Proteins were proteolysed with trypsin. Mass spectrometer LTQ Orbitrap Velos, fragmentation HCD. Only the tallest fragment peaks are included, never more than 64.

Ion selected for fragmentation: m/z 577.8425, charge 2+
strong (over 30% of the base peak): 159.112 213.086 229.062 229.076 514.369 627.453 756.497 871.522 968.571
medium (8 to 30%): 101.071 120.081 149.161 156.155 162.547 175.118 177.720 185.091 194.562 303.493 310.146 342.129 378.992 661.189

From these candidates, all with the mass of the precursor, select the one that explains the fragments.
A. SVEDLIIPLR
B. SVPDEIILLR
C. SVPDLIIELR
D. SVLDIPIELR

Option: B; peptide: SVPDEIILLR.

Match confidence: 99%
Fragment assignments: {"159.112": "a2", "175.118": "y1", "185.091": "internal-PD-CO", "213.086": "internal-PD", "342.129": "internal-PDE", "514.369": "y4", "627.453": "y5", "756.497": "y6", "871.522": "y7", "968.571": "y8"}